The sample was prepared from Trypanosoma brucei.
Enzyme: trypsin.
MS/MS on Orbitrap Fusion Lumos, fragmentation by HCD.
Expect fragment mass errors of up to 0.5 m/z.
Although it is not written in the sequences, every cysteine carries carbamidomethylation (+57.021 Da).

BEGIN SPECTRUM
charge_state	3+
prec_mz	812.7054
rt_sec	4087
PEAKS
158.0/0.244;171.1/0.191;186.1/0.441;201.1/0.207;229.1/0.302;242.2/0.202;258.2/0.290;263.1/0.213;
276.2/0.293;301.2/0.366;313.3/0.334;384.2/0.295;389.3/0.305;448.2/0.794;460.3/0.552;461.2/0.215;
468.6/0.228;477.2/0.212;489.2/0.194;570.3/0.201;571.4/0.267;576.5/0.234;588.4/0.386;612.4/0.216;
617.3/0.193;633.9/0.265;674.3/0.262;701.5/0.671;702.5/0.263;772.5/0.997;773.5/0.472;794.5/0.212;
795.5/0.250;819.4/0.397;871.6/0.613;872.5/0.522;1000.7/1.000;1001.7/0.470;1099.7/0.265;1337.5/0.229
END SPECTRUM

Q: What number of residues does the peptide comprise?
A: 22 residues long.

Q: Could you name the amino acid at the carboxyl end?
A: It is lysine (K).

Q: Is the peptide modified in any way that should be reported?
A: Yes, it bears oxidation on M4 and oxidation on M8.

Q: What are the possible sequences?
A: NADM(+15.99)PEDM(+15.99)QSDAVEVALQALEK
Match confidence: 99%

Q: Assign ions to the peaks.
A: [(158.0, "a2"), (186.1, "b2"), (258.2, "y2-H2O"), (276.2, "y2"), (301.2, "b3"), (389.3, "y3"), (448.2, "b4"), (460.3, "y4"), (461.2, "y4 iso1"), (570.3, "y5-H2O"), (571.4, "y5-NH3"), (588.4, "y5"), (633.9, "b11++"), (674.3, "b6"), (701.5, "y6"), (702.5, "y6 iso1"), (772.5, "y7"), (773.5, "y7 iso1"), (871.6, "y8"), (1000.7, "y9"), (1001.7, "y9 iso1"), (1099.7, "y10"), (1337.5, "b12")]

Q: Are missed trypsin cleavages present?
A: No site was missed.

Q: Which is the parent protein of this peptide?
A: Dynein light chain (Tb11.0845, Q4FKD8), residues 11 to 32.